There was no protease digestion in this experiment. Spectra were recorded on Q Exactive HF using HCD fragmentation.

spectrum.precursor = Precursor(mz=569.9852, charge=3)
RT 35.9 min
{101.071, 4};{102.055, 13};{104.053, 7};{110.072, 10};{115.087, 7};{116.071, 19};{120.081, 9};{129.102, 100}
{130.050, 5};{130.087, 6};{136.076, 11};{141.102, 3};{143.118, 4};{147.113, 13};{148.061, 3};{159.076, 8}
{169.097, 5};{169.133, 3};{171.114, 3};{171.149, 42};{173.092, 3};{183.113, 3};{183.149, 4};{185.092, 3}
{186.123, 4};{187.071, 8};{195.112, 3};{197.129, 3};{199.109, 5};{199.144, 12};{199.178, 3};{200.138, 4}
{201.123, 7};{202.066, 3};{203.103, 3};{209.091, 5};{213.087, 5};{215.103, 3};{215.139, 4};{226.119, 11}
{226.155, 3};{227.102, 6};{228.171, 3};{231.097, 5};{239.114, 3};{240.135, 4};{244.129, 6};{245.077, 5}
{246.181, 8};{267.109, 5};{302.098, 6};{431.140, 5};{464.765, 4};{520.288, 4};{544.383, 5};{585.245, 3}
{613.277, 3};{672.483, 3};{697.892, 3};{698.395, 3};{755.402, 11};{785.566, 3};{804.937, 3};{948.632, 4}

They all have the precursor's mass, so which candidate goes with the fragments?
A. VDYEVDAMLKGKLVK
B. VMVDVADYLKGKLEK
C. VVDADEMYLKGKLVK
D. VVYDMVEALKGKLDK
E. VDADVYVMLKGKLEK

C, sequence VVDADEMYLKGKLVK. How many b and y ions does each candidate match? 7 for A, 2 for B, 10 for C, 4 for D and 3 for E.

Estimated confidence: 99%
Peaks accounted for:
ion	m/z
imm(E)	102.055
imm(M)	104.053
y1-H2O	129.102
y1-NH3	130.087
imm(Y)	136.076
y1	147.113
a2	171.149
b2	199.144
y2-H2O	228.171
y2	246.181
int. DAD	302.098
int. DADE	431.140
y5	544.383
y6	672.483
y12++	697.892
y12++ isotope	698.395
y13++	755.402
y7	785.566
y14++	804.937
y8	948.632